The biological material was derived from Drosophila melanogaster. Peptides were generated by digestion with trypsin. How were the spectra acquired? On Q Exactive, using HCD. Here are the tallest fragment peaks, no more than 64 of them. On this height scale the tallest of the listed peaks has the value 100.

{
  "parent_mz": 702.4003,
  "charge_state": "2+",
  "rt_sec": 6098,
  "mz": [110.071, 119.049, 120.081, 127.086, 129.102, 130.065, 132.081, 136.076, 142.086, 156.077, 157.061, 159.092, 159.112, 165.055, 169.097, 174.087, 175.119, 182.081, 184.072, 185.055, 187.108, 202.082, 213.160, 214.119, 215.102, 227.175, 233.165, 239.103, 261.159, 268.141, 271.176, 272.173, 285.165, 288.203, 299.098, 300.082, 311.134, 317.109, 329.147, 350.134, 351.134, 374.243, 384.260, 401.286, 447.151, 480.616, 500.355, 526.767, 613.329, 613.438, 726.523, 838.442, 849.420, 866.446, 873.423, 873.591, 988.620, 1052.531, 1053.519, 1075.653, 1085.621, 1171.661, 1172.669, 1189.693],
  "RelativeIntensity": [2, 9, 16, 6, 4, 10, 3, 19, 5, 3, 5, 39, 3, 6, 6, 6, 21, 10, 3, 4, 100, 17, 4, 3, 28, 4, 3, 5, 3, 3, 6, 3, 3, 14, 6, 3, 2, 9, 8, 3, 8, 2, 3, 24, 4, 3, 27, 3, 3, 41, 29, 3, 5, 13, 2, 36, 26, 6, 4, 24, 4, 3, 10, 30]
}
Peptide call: DVNSDFLLVILR
Reliability: high
Close rivals: none found
Modified residues: none | Calculated monoisotopic mass: 1402.7820 Da | Precursor mass error: +2.9 ppm | Explained intensity: 71% | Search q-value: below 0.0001 | Precursor neutral mass: 1402.786 Da
Peak annotations:
a2: 187.11
y5: 613.44
y7: 873.59
y10: 1189.69
y6: 726.52
b2: 215.10
y4: 500.36
y8: 988.62
y3: 401.29
y9: 1075.65
y1: 175.12
NS internal: 202.08
immonium F: 120.08
y2: 288.20
y10-NH3: 1172.67
NSD internal: 317.11
b3: 329.15
NSD-H2O internal: 299.10
y2-NH3: 271.18
NS-CO internal: 174.09
LL internal: 227.18
LV internal: 213.16
NS-H2O internal: 184.07
FL internal: 261.16
FL-CO internal: 233.17
VN internal: 214.12
SDF internal: 350.13
y3-NH3: 384.26
b3-H2O: 311.13
FLL internal: 374.24